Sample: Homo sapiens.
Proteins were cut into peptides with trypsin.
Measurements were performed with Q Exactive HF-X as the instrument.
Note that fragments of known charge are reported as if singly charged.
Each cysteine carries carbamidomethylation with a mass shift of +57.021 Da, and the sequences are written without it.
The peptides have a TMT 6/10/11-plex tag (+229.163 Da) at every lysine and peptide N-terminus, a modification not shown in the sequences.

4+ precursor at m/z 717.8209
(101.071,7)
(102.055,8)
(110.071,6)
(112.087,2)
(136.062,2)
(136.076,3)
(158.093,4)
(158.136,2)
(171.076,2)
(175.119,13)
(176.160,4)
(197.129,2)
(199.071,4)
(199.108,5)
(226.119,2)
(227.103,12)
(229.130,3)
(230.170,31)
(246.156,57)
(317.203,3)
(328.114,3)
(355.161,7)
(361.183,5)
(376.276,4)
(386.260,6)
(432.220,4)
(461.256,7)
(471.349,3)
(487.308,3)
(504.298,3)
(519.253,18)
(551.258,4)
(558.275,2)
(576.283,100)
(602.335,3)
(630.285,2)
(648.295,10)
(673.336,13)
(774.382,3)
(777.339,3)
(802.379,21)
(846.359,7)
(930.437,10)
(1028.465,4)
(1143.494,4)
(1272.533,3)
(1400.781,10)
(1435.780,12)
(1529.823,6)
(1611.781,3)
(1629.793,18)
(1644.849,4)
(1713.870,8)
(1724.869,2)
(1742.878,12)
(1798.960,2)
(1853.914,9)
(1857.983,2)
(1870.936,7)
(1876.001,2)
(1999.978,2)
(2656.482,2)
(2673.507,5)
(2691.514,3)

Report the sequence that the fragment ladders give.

The precursor appears at m/z 717.8209 with charge 4+; its neutral mass is 2867.254 Da.

The y series is read from the C-terminus and starts from water plus a proton (19.018):
y1 175.119: +156.101 = R
y2 246.156: +71.037 = A
y3 361.183: +115.027 = D
y4 432.220: +71.037 = A
y5 519.253: +87.033 = S
y6 648.295: +129.042 = E
y7 777.339: +129.044 = E
Taking the last y ion from MH+ leaves 2090.92 = an unread stretch

For the b series, read from the N-terminus and start from a proton (1.007):
b1 317.203: +316.196 = S with the terminal +229.16
b3 461.256: +144.053 = possibly G + S (order not shown)
b4 576.283: +115.027 = D
b5 673.336: +97.053 = P
b6 802.379: +129.043 = E
b7 930.437: +128.058 = Q
b9 1400.781: +470.344 = possibly K(+229.16) + L/I (order not shown)
b10 1529.823: +129.042 = E
b11 1644.849: +115.026 = D

From b 1644.849, y 777.339 and the neutral mass: 447.08 = an unread stretch

Result: S<gap 144.053>DPEQ<gap 470.344>ED<gap 447.08>EESADAR, incomplete where a mass is shown.

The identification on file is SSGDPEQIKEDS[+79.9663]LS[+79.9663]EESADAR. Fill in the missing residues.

The gap of 144.053 is SG, calculated 144.053.
The gap of 470.344 is IK[+229.1629], calculated 470.342.
The gap of 447.08 is S[+79.9663]LS[+79.9663], calculated 447.081.
Its calculated mass is 2867.252 Da, and the precursor gives 2867.254.

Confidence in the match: 99%
Ions assigned:
101.071,immonium Q
102.055,immonium E
112.087,immonium R-NH3
158.093,y1-NH3
175.119,y1
199.108,int(PE-CO)
227.103,int(PE)
229.130,y2-NH3
230.170,cleaved tag
246.156,y2
317.203,b1
355.161,int(PEQ)
361.183,y3
432.220,y4
461.256,b3
471.349,int(IK)
487.308,int(KE)
519.253,y5
558.275,b4-H2O
576.283,b4
602.335,int(KED)
630.285,y6-H2O
648.295,y6
673.336,b5
774.382,a6
777.339,y7
802.379,b6
846.359,y8-H3PO4
930.437,b7
1400.781,b9
1529.823,b10
1644.849,b11
1713.870,b12-H3PO4